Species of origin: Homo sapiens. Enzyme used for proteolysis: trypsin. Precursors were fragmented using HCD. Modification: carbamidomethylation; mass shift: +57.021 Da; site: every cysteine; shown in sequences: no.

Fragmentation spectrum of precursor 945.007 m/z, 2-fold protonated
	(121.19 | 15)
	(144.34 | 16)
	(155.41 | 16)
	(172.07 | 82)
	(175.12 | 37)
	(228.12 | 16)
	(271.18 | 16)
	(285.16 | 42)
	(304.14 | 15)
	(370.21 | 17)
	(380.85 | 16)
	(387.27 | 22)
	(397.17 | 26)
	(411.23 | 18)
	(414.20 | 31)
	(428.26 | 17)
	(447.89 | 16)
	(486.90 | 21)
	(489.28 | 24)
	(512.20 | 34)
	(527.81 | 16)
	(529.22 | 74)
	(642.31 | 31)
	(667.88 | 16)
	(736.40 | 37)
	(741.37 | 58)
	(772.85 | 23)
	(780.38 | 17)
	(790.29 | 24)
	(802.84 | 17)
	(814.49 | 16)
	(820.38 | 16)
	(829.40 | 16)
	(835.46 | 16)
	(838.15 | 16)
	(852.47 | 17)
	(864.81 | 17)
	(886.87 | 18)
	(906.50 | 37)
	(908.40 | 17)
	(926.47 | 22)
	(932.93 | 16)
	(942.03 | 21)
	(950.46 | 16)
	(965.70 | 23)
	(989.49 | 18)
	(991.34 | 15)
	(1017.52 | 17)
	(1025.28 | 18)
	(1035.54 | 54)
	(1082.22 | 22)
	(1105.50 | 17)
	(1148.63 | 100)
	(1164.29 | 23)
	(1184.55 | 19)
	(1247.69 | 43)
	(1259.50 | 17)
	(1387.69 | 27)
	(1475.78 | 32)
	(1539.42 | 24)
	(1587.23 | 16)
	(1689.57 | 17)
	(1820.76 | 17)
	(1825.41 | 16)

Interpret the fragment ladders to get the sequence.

The precursor, m/z 945.007 with charge state 2+, has neutral mass 1887.999 Da.

We read the y series from the C-terminus, starting from water plus a proton (19.018):
y1 175.12: +156.10 = R
y3 387.27: +212.15 = a mass that would fit L/I + V
y? 736.40: +349.13 = a mass that would fit W + Y
y? 835.46: +99.06 = V
y? 906.50: +71.04 = A
y? 1035.54: +129.04 = E
y? 1148.63: +113.09 = L/I
y? 1247.69: +99.06 = V
MH+ - last y ion: 641.32 = an unread stretch

b-ion ladder, read starting at the N-terminus, from a single proton (1.007):
b? 172.07: +171.06 = a mass that would fit G + N
b? 285.16: +113.09 = L/I
b? 414.20: +129.04 = E
b? 529.22: +115.02 = D
b? 642.31: +113.09 = L/I
b? 741.37: +99.06 = V
b? 1387.69: +646.32 = an unread stretch

Between the cleavages of b 1387.69 and y 736.40, by the precursor mass: 234.08 = a mass that would fit M(+15.99) + S
Between the cleavages of b 1387.69 and y 387.27, by the precursor mass: 115.05 = D

Together the steps give [171.06]LEDLVLEAV[234.08]D[212.15]R, with each open stretch written as its mass. Read L as L or I.

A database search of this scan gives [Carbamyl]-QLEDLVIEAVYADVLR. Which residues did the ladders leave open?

- [Carbamyl]-Q: calculated 171.064, observed 171.06
- YA: calculated 234.100, observed 234.08
- VL: calculated 212.152, observed 212.15
Calculated mass 1887.994 Da; observed 1887.999 Da.

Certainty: very strong
Peak assignments: 175.12 y1, 387.27 y3, 736.40 y6, 835.46 y7, 906.50 y8, 1035.54 y9, 1148.63 y10, 1247.69 y11, 172.07 b1, 285.16 b2, 414.20 b3, 529.22 b4, 642.31 b5, 741.37 b6, 1387.69 b12, 271.18 y2-NH3, 1017.52 y9-H2O, 397.17 b3-NH3, 512.20 b4-NH3